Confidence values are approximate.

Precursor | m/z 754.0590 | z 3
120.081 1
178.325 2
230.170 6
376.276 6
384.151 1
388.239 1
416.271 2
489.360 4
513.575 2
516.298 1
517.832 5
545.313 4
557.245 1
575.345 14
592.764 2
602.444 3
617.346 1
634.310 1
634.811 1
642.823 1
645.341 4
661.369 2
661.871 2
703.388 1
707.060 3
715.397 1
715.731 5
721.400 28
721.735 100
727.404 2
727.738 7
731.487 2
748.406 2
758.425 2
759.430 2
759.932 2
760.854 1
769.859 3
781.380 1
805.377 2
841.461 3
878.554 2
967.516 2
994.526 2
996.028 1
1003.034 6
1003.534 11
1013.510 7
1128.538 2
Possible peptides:
- [TMT6plex]-GTQEIT[Phospho]GDDRFELIK[TMT6plex]	99%
Mods: a TMT 6/10/11-plex tag on the N-terminus, phosphorylation on T6 and a TMT 6/10/11-plex tag on K15; Chemical formula: C90[13C]8H161N22[15N]2O34P; Calculated monoisotopic mass: 2259.1554 Da; Cleavages seen: 12 of 14; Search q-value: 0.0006; Source protein: Titin (Ttn, A2ASS6); Position in protein: 13664-13678; Protein's organism: Mus musculus
Peak annotations: 120.08 imm F, 230.17 tag ion, 376.28 y1, 388.24 b2, 489.36 y2, 516.30 b3, 517.83 y6^2+, 575.35 y7^2+, 602.44 y3, 617.35 a4, 642.82 b10-H3PO4^2+, 645.34 b4, 661.37 y9^2+, 661.87 y9^2+ isotope, 721.40 parent-H3PO4^3+, 731.49 y4, 758.43 b5, 759.43 y11-H3PO4^2+, 759.93 y11-H3PO4^2+ isotope, 841.46 b6-H3PO4, 878.55 y5, 1013.51 b8-H3PO4, 1128.54 b9-H3PO4

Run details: The sample material stems from Mus musculus. Sample details: strain: C57BL/6J; material: quadriceps muscle; extract: TiO2 phosphopeptide enrichment (acetyl-lysine flow-through); sex: female; mixed groups: young, aged, aged + Corylin, pooled reference. Cleaved with trypsin. The instrument was Orbitrap Fusion Lumos.